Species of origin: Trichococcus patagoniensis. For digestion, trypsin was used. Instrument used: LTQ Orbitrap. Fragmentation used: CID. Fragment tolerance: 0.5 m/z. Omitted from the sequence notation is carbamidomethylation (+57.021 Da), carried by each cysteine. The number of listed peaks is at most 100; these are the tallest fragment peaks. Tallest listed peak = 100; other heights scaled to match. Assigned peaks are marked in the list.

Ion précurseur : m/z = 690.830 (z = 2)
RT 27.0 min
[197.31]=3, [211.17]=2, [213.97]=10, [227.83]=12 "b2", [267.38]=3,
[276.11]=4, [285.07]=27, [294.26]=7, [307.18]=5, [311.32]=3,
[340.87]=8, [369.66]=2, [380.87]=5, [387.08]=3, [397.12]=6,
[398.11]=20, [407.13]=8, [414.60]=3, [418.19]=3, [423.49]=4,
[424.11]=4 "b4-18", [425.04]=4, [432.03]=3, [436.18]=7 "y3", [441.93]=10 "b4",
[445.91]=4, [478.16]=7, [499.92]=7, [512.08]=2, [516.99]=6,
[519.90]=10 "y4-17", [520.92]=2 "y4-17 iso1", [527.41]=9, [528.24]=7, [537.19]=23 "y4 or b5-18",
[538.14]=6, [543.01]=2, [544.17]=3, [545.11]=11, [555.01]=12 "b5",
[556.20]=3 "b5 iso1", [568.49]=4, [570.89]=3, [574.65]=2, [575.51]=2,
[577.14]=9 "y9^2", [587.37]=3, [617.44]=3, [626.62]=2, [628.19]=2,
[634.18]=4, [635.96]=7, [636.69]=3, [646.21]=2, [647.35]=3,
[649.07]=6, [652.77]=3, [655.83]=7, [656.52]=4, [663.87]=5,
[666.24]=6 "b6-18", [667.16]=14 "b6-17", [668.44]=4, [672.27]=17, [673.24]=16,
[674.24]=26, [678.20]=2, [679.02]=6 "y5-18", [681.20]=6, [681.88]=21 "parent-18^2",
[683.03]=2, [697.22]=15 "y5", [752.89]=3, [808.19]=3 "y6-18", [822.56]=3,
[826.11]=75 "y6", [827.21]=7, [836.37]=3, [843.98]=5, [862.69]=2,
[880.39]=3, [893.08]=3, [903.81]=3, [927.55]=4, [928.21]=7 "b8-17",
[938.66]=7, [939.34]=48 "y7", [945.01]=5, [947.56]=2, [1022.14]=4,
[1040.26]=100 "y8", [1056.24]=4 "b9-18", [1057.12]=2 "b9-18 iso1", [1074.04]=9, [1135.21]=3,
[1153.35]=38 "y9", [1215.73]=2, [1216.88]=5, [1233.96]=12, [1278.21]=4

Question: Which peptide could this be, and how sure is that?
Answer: LNITLECTECK
Certainty: firm
Runners-up: nothing close

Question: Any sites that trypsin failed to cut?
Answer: Zero missed sites.

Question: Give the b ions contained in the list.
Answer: b2, b4 and b5.

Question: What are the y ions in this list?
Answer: y3, y5, y6, y7, y8 and y9.